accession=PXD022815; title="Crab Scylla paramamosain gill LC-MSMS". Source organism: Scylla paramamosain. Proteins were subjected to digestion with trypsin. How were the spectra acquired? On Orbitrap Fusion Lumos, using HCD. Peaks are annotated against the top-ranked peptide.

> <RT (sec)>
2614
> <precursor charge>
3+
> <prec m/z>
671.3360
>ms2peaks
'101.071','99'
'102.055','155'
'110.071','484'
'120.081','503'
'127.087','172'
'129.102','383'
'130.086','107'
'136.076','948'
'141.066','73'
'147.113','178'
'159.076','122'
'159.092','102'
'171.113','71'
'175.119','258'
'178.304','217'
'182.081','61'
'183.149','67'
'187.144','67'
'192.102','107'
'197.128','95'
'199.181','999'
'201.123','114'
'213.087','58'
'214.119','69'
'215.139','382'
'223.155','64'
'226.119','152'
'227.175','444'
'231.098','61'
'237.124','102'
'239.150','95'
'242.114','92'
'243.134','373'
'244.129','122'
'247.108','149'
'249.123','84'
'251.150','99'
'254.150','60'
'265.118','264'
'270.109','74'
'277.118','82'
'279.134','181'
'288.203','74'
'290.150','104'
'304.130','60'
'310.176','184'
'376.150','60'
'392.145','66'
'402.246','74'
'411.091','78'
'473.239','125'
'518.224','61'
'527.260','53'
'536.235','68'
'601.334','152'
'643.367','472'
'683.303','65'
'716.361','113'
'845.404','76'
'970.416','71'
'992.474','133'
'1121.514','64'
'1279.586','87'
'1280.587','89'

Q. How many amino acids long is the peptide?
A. Length: 16 residues.

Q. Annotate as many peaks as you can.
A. 147.113 y1, 310.176 y2, 473.239 y3, 237.124 y3²⁺, 601.334 y4, 716.361 y5, 845.404 y6, 992.474 y7, 1121.514 y8, 1279.586 y10, 227.175 b2, 129.102 y1-H2O, 130.086 y1-NH3, 199.181 a2, 392.145 int(FED), 536.235 int(EDKY), 102.055 imm. E, 120.081 imm. F, 136.076 imm. Y, 1280.587 y10+i

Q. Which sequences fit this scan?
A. LLLEYTGTEFEDKYYK (very high, 99%)

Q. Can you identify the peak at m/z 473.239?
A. m/z 473.239 is due to y3, that is, the last 3 residues (YYK), charge 1+.